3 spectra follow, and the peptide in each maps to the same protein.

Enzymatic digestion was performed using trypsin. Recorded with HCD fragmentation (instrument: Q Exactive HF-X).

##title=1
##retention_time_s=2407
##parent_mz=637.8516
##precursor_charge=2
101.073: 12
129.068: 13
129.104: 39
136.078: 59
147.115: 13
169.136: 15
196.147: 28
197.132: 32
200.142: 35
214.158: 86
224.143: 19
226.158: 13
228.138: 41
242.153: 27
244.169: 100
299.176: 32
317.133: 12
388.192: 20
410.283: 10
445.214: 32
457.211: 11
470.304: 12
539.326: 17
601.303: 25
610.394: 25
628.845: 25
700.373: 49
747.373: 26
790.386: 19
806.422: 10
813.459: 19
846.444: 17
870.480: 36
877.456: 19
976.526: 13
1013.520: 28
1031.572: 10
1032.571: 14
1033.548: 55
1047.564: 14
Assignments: 101.073 a1, 129.104 y1-H2O, 136.078 Y immonium, 147.115 y1, 214.158 a2, 224.143 b2-H2O, 226.158 y2-H2O, 242.153 b2, 244.169 y2, 388.192 b3-NH3, 445.214 b4-NH3, 457.211 internal VNQD, 601.303 y5, 628.845 precursor-H2O++, 700.373 y6, 813.459 y7, 870.480 y8, 1013.520 b9-H2O, 1033.548 y9
Leading candidate: QIYGIVNQDPK
Confidence: confident, 99%
Could also be: -

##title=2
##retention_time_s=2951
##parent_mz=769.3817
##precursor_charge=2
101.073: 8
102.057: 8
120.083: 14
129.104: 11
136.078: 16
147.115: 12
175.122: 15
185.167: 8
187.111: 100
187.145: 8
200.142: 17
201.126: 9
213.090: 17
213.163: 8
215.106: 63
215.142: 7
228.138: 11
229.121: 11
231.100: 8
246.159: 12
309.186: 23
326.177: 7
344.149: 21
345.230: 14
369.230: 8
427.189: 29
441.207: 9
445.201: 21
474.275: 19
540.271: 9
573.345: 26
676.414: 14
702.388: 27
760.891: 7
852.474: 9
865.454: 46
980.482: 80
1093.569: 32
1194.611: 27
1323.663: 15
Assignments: 102.057 E immonium, 136.078 Y immonium, 175.122 y1, 187.111 a2, 187.145 internal TL-CO, 201.126 internal VE-CO, 213.090 internal ET-H2O, 215.106 b2, 215.142 internal TL, 229.121 internal VE, 231.100 internal ET, 246.159 y2, 344.149 b3, 345.230 y3, 427.189 b4-H2O, 445.201 b4, 474.275 y4, 540.271 b5-H2O, 573.345 y5, 702.388 y6, 865.454 y7, 980.482 y8, 1093.569 y9, 1194.611 y10, 1323.663 y11
Leading candidate: DVETLDYEVEVAR
Confidence: confident, 99%
Could also be: -

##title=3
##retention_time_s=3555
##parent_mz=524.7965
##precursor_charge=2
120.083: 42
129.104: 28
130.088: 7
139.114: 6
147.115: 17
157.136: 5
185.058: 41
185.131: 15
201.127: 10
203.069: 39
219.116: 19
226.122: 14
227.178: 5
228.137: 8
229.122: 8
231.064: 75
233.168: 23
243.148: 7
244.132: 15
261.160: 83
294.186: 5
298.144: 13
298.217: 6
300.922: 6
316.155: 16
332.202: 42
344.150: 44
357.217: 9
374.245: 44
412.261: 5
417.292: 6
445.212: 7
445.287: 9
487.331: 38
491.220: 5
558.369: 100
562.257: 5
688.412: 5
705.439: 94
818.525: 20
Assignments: 120.083 F immonium, 129.104 y1-H2O, 130.088 y1-NH3, 147.115 y1, 157.136 internal AL-CO, 185.131 internal AL, 201.127 internal DL-CO, 203.069 a2, 219.116 internal FA, 227.178 internal LL, 228.137 internal LN, 229.122 internal DL, 231.064 b2, 243.148 y2-H2O, 244.132 y2-NH3, 261.160 y2, 298.217 internal ALL, 316.155 a3, 332.202 internal LFA, 344.150 b3, 357.217 y3-NH3, 374.245 y3, 412.261 internal ALLN, 445.287 internal LFAL, 487.331 y4, 491.220 b4, 558.369 y5, 562.257 b5, 688.412 y6-NH3, 705.439 y6, 818.525 y7
Leading candidate: DDLFALLNK
Confidence: confident, 99%
Could also be: -

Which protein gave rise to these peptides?
5-bromo-4-chloroindolyl phosphate hydrolysis protein (BTBSAS_110110, A0A291BZH7, Brochothrix thermosphacta).

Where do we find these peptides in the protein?
QIYGIVNQDPK (112-122), DDLFALLNK (178-186), DVETLDYEVEVAR (187-199).

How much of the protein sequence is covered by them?
33 out of 209 residues (16%).